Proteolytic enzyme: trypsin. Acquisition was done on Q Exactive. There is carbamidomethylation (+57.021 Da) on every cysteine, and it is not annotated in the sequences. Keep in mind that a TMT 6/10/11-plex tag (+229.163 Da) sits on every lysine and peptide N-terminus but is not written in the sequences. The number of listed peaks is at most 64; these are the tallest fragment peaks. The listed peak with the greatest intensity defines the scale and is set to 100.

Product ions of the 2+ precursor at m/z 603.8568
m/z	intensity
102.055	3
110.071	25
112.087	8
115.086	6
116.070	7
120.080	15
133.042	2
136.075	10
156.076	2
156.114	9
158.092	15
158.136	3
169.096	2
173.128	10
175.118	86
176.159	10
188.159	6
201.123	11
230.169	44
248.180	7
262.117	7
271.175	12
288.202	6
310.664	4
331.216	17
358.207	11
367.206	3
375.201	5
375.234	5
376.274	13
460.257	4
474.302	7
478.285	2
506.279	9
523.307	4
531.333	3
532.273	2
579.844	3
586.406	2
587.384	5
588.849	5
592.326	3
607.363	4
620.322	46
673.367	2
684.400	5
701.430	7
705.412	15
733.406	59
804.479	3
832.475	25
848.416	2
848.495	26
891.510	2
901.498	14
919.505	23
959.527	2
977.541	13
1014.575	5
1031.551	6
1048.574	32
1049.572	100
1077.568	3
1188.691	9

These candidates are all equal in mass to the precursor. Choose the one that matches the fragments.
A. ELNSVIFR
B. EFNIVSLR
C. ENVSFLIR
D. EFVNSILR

Answer: B
Count the b and y ions that match: 3 for A, 12 for B, 4 for C and 6 for D.

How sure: high
Ion assignments: 175.12 -> y1 | 288.20 -> y2 | 375.23 -> y3 | 474.30 -> y4 | 587.38 -> y5 | 701.43 -> y6 | 848.50 -> y7 | 506.28 -> b2 | 620.32 -> b3 | 733.41 -> b4 | 832.48 -> b5 | 919.51 -> b6 | 158.09 -> y1-NH3 | 271.18 -> y2-NH3 | 358.21 -> y3-NH3 | 684.40 -> y6-NH3 | 901.50 -> b6-H2O | 1014.58 -> b7-H2O | 331.22 -> a1 | 478.29 -> a2 | 592.33 -> a3 | 705.41 -> a4 | 804.48 -> a5 | 891.51 -> a6 | 173.13 -> SL-CO internal | 201.12 -> SL internal | 262.12 -> FN internal | 375.20 -> FNI internal | 102.06 -> Imm-E | 112.09 -> Imm-R-NH3 | 120.08 -> Imm-F | 230.17 -> tag ion